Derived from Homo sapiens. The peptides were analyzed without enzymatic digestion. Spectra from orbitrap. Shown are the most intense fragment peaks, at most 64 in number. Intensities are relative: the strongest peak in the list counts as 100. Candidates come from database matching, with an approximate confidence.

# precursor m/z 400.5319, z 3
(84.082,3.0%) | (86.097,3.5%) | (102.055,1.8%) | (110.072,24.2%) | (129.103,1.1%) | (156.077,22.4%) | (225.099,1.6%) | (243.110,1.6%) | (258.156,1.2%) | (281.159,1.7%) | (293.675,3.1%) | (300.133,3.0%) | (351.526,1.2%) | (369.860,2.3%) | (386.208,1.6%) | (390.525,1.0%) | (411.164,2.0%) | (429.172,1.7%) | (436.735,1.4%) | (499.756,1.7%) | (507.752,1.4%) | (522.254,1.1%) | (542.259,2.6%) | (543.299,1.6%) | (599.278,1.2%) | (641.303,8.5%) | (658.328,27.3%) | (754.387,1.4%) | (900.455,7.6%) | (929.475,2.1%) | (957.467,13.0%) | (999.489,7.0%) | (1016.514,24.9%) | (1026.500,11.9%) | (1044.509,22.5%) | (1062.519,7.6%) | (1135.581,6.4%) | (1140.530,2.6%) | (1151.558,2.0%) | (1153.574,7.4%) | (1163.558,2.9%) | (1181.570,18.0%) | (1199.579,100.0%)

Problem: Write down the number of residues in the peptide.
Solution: Length: 10 residues.

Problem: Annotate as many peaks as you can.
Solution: 156.077: y1+, 243.110: y2+, 300.133: y3+, 429.172: y4+, 542.259: y5+, 258.156: b2+, 543.299: b4+, 658.328: b5+, 386.208: b6++, 900.455: b7+, 957.467: b8+, 1044.509: b9+, 225.099: y2-H2O+, 411.164: y4-H2O+, 641.303: b5-NH3+, 754.387: b6-NH3+, 1026.500: b9-H2O+, 1016.514: a9+, 1199.579: parent+, 86.097: L/I immonium, 102.055: E immonium, 110.072: H immonium

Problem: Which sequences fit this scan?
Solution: RTREDIEGSH (near certain, 99%)